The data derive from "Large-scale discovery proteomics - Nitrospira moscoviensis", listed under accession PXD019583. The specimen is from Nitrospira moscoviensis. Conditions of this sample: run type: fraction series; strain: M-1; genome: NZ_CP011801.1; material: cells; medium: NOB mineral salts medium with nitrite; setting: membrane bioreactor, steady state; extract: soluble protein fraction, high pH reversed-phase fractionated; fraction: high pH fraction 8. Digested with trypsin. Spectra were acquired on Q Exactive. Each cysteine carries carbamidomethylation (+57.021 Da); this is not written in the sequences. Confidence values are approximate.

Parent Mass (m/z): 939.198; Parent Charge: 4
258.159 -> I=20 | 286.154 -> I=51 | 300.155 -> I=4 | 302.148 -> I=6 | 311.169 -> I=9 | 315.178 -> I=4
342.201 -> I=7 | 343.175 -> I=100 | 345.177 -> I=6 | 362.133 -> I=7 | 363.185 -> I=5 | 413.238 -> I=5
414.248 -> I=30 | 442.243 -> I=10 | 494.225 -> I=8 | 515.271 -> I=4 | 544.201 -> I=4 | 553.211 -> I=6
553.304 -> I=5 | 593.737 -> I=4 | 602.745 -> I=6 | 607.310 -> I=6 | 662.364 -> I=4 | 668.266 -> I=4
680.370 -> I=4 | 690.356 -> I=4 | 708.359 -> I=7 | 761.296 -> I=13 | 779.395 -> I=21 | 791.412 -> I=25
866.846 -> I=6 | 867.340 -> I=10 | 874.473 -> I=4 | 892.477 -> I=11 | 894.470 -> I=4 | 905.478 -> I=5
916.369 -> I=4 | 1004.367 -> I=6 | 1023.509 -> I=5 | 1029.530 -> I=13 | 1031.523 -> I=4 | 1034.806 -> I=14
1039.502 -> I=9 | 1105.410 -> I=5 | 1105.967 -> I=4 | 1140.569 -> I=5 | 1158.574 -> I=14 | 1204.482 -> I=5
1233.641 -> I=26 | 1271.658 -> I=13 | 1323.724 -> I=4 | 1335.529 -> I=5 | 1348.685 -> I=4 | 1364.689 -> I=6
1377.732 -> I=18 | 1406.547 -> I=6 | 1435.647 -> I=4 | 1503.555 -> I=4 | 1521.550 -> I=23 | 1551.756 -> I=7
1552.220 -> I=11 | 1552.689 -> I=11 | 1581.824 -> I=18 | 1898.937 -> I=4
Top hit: VWGVPIPGFTCGSCHTVMADPNVIEHIATLMESK
ID confidence: 90%
Could also be: none
Formula: C165H257N43O49S4; Backbone bonds with an ion: 15 of 33; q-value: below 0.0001; Species: Nitrospira moscoviensis; Precursor neutral mass: 3752.763 Da
Ion assignments:
* 363.185 = y3
* 494.225 = y4
* 607.310 = y5
* 708.359 = y6
* 779.395 = y7
* 892.477 = y8
* 1029.530 = y9
* 515.271 = y9^2+
* 1158.574 = y10
* 1271.658 = y11
* 1581.824 = y14
* 791.412 = y14^2+
* 1898.937 = y17
* 1034.806 = y28^3+
* 286.154 = b2
* 343.175 = b3
* 442.243 = b4
* 345.177 = y3-18
* 874.473 = y8-18
* 1140.569 = y10-18
* 258.159 = a2
* 315.178 = a3
* 414.248 = a4
* 302.148 = internal-PGF
* 311.169 = internal-PNV
* 342.201 = internal-VIE
* 690.356 = internal-PNVIEH